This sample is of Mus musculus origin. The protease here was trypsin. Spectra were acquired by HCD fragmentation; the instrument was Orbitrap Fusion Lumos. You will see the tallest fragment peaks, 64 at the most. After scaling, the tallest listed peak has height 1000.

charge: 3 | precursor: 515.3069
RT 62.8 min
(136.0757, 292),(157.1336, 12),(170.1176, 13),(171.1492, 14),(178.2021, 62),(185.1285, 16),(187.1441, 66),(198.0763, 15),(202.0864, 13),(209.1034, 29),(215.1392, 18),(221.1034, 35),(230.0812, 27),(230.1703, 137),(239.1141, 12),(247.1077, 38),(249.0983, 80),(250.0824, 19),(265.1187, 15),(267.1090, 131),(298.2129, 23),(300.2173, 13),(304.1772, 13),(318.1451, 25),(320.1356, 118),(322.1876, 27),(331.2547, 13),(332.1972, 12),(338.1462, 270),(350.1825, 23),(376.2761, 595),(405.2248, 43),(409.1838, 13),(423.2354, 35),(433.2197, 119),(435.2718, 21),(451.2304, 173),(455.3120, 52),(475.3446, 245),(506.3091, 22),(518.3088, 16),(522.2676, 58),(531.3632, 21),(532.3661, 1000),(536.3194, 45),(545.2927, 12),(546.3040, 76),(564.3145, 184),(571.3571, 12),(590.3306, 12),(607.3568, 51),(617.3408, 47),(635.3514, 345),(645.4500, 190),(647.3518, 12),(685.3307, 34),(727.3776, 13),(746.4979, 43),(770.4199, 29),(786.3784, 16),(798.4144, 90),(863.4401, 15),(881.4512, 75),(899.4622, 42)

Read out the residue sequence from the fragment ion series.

Since the precursor at m/z 515.3069 has charge 3+, its neutral mass is 1542.899 Da.

y ladder from the C-terminus, baseline water + proton = 19.018:
y1 376.2761: +357.2583 = K(+229.16)
y2 475.3446: +99.0685 = V
y3 532.3661: +57.0215 = G
y4 645.4500: +113.0839 = L/I
y5 746.4979: +101.0479 = T
Remainder from the last y ion to MH+: 797.41 = an unread stretch

The b ions, taken from the N-terminus, build up from a proton (1.007):
b2 267.1090: +266.1017 = a gap (could be E + H, in either order)
b3 338.1462: +71.0372 = A
b4 451.2304: +113.0842 = L/I
b5 564.3145: +113.0841 = L/I
b6 635.3514: +71.0369 = A
b7 798.4144: +163.0630 = Y
b8 899.4622: +101.0478 = T

Together the steps give <gap 266.1017>ALLAYTLGVK[TMT6plex], with each open stretch written as its mass. I and L are not distinguished.

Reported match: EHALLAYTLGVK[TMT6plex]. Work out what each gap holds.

- EH: calculated 266.102, observed 266.1017
Total: 1542.897 Da calculated, 1542.899 Da from the precursor.

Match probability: 99%
Peak assignments: 532.3661: y3 | 376.2761: y1 | 635.3514: b6 | 136.0757: Imm-Y | 338.1462: b3 | 475.3446: y2 | 645.4500: y4 | 564.3145: b5 | 451.2304: b4 | 230.1703: tag ion | 267.1090: b2 | 433.2197: b4-H2O | 320.1356: b3-H2O | 798.4144: b7 | 249.0983: b2-H2O | 546.3040: b5-H2O | 881.4512: b8-H2O | 187.1441: TL-CO internal | 607.3568: a6 | 617.3408: b6-H2O | 536.3194: a5 | 746.4979: y5 | 899.4622: b8 | 247.1077: YT-H2O internal | 423.2354: a4 | 209.1034: HA internal | 770.4199: a7 | 322.1876: HAL internal | 298.2129: ALL internal | 435.2718: HALL internal | 215.1392: TL internal | 185.1285: AL internal | 265.1187: YT internal | 157.1336: AL-CO internal | 239.1141: a2